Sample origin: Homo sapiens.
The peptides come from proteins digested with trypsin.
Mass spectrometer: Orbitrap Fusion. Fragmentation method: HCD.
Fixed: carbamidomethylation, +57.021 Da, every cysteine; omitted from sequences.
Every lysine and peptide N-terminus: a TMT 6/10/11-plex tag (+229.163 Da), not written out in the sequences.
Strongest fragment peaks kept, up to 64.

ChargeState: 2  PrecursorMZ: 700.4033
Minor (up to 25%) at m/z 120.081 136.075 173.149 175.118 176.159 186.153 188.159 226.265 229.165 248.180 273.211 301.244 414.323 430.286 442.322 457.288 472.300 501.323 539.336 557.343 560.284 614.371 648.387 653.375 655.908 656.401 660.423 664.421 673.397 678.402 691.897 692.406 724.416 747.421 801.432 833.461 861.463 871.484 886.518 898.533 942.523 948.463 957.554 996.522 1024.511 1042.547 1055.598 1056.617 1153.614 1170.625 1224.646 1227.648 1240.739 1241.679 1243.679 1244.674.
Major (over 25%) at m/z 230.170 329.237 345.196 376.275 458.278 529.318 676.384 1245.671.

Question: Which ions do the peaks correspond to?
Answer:
376.28 → y1
539.34 → y2
653.38 → y3
724.42 → y4
871.48 → y5
942.52 → y6
1055.60 → y7
345.20 → b1
458.28 → b2
529.32 → b3
676.38 → b4
747.42 → b5
861.46 → b6
430.29 → a2
501.32 → a3
648.39 → a4
120.08 → imm(F)
136.08 → imm(Y)
230.17 → whole tag

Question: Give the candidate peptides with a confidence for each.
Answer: DLAFANYK
Posterior probability: 0.99
Other contenders: none close

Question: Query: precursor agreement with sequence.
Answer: Calculated m/z 700.4029 implies an error of +0.5 ppm.